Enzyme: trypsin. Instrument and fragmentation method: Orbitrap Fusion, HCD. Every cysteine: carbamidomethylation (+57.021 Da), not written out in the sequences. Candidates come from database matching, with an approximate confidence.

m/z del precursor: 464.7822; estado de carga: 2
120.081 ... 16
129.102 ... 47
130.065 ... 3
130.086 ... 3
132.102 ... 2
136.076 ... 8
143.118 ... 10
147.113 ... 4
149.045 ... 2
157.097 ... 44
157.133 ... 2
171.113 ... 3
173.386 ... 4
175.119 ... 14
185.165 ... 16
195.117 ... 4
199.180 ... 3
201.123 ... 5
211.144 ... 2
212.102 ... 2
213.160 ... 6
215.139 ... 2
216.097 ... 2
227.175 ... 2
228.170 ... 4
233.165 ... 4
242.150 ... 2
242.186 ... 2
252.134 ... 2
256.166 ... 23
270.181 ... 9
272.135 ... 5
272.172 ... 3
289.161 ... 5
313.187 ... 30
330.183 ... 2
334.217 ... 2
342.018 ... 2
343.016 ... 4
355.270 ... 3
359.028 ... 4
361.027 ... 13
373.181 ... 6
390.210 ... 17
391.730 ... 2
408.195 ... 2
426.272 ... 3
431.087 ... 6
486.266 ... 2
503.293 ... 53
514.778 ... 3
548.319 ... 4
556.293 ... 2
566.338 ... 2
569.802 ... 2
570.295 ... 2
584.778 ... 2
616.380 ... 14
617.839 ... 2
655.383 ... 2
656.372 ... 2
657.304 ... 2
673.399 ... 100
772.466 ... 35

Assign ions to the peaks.
- 129.102: a1
- 143.118: int GI-CO
- 157.097: b1
- 171.113: int GI
- 175.119: y1
- 199.180: int II-CO
- 215.139: int IT
- 216.097: int TN
- 227.175: int II
- 228.170: a2
- 256.166: b2
- 270.181: int VGI
- 272.135: y2-NH3
- 289.161: y2
- 313.187: b3
- 373.181: y3-NH3
- 390.210: y3
- 426.272: b4
- 486.266: y4-NH3
- 503.293: y4
- 616.380: y5
- 655.383: y6-H2O
- 656.372: y6-NH3
- 673.399: y6
- 772.466: y7

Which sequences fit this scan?
(carb)-LVGIITNR - 85%; else none of these - 15%

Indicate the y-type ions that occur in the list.
y1, y2, y3, y4, y5, y6 and y7.